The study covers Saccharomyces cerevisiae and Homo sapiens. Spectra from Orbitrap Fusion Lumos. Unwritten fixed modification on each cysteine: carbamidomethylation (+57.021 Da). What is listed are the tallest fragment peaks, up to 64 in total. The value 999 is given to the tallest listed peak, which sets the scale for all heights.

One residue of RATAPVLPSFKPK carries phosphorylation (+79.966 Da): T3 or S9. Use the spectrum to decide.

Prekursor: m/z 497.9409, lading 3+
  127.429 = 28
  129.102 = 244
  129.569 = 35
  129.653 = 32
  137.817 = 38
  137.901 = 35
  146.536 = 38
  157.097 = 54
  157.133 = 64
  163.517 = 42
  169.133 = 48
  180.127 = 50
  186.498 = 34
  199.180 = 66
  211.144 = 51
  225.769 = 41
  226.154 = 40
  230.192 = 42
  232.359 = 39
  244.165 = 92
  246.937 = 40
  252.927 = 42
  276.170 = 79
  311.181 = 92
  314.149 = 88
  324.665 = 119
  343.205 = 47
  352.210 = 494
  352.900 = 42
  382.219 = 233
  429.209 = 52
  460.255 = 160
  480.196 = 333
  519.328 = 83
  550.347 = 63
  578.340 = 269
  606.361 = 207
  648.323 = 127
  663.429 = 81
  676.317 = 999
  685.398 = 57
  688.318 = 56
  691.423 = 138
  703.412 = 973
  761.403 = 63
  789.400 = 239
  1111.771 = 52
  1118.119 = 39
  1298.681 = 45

Evidence: y6(2+) at 352.210, b6 at 676.317 and y6 at 703.412. Fits T3. Does not fit S9. The answer is T3, corresponding to RAT[Phospho]APVLPSFKPK.

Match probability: 99%
Peak identities: {"b6": 676.317, "y6": 703.412, "y6(2+)": 352.210, "b4": 480.196, "b6-H3PO4": 578.340, "y1-H2O": 129.102, "b7": 789.400, "b4-H3PO4": 382.219, "y5": 606.361, "internal-PSFK": 460.255, "b7-H3PO4": 691.423, "a6": 648.323, "y2": 244.165, "b3-H3PO4": 311.181, "y4": 519.328, "internal-FK": 276.170, "a7": 761.403, "y6-H2O": 685.398, "internal-LP": 211.144, "y6-H2O(2+)": 343.205, "y2-H2O": 226.154}